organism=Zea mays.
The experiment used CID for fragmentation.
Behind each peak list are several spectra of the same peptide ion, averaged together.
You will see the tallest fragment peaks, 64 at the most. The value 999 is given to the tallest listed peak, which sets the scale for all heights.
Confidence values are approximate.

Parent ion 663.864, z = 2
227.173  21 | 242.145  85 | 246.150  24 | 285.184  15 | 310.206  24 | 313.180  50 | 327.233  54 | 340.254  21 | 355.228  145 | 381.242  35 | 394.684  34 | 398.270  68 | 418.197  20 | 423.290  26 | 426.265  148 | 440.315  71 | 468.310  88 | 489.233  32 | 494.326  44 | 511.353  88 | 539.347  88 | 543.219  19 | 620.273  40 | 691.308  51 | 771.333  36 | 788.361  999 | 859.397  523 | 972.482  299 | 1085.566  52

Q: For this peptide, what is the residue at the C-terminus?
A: Arginine, written R.

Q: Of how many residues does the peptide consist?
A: 14 residues long.

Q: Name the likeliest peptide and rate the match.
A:
- GALLLAPAMAGDAR (prob. 0.99)

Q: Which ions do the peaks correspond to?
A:
y2	246.150
y4	418.197
y5	489.233
y6	620.273
y7	691.308
y8	788.361
y8++	394.684
y9	859.397
y10	972.482
y11	1085.566
b3	242.145
b4	355.228
b5	468.310
b6	539.347
y8-NH3	771.333
a4	327.233
a5	440.315
a6	511.353
LL internal	227.173
LLL internal	340.254
PAMAGD internal	543.219